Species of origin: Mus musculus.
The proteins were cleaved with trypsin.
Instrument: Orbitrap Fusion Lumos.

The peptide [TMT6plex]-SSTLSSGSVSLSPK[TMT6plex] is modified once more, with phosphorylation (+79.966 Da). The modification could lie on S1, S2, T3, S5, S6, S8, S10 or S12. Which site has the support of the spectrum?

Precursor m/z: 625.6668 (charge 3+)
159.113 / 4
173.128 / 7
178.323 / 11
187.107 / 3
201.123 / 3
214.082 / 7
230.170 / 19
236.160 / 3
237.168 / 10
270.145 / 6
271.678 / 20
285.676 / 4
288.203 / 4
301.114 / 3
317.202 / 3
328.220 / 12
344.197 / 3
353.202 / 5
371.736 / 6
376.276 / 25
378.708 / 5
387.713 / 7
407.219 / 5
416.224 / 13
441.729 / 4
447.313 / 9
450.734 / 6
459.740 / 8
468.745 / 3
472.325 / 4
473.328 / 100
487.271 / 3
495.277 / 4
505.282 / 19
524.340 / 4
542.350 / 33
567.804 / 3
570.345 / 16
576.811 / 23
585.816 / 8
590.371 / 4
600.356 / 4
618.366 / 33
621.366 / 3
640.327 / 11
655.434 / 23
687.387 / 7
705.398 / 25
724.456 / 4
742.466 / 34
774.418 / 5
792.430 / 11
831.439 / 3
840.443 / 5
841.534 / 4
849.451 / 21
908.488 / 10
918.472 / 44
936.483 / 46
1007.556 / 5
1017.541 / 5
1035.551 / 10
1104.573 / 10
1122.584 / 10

Judged by y(3) at 640.327 and b(10) at 1122.584, the fit is to S12 and not to S10. S12 fits y(3) at 640.327, b(8) at 936.483 and b(9) at 1035.551; the alternative, S8, fails to. The assignment to S12 agrees with y(3) at 640.327, b(7) at 849.451 and b(8) at 936.483, while the assignment to S6 does not. The modification is placed on S12, which gives [TMT6plex]-SSTLSSGSVSLS[Phospho]PK[TMT6plex].

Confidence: very high, 99%
What each peak is: 159.113 (int. SV-CO), 173.128 (int. LS-CO), 187.107 (int. SV), 201.123 (int. LS), 230.170 (intact tag), 237.168 (y(2)++), 271.678 (y(3)-H3PO4++), 317.202 (b(1)), 328.220 (y(4)-H3PO4++), 371.736 (y(5)-H3PO4++), 376.276 (y(1)), 473.328 (y(2)), 487.271 (b(3)-H2O), 505.282 (b(3)), 542.350 (y(3)-H3PO4), 590.371 (a(4)), 600.356 (b(4)-H2O), 618.366 (b(4)), 640.327 (y(3)), 655.434 (y(4)-H3PO4), 687.387 (b(5)-H2O), 705.398 (b(5)), 742.466 (y(5)-H3PO4), 774.418 (b(6)-H2O), 792.430 (b(6)), 831.439 (b(7)-H2O), 840.443 (y(5)), 841.534 (y(6)-H3PO4), 849.451 (b(7)), 908.488 (a(8)), 918.472 (b(8)-H2O), 936.483 (b(8)), 1007.556 (a(9)), 1017.541 (b(9)-H2O), 1035.551 (b(9)), 1104.573 (b(10)-H2O), 1122.584 (b(10))